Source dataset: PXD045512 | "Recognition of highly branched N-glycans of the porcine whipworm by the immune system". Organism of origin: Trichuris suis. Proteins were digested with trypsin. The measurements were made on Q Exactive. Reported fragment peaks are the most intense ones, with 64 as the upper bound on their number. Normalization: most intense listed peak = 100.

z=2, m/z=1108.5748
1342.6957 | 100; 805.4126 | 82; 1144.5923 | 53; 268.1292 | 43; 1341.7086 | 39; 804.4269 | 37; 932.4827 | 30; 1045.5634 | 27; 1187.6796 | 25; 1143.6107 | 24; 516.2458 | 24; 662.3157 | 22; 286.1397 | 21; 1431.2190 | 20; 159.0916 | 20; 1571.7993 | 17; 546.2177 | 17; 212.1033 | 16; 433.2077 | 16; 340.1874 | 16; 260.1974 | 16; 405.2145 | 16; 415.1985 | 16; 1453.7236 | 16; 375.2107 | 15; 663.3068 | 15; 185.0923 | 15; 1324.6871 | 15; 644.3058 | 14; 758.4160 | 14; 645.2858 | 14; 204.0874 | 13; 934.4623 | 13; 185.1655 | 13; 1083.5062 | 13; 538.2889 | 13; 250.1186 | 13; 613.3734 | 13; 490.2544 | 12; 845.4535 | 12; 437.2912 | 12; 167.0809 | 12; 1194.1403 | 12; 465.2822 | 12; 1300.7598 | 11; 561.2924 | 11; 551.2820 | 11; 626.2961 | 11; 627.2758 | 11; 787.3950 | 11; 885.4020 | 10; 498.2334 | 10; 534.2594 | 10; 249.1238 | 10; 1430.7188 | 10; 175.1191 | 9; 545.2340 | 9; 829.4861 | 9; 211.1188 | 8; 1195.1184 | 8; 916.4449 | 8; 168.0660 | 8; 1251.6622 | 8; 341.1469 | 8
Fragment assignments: 260.1974 (y2 +IK), 490.2544 (y4 +N(+0.98)D), 561.2924 (y5 +A), 805.4126 (y7 +PF), 934.4623 (y8 +E), 1144.5923 (y10 +PL), 1342.6957 (y12 +PT), 1571.7993 (y14 +TQ), 787.3950 (y7-H2O), 916.4449 (y8-H2O), 1324.6871 (y12-H2O), 1453.7236 (y13-NH3), 185.1655 (a2), 268.1292 (internal PST-H2O), 286.1397 (internal PST), 340.1874 (internal PLE), 433.2077 (internal PSTF), 534.2594 (internal PSTFT), 538.2889 (internal PTPLE), 662.3157 (internal PSTFTQ)
Shortlist:
1) LVPSTFTQPTPLEPFAN(+0.98)DIK, probability 85%
Mods: deamidation on N17
Stretches of unproven order: L1-F6, T7-Q8, P9-T10, P11-L12, P14-F15, N17-D18, I19-K20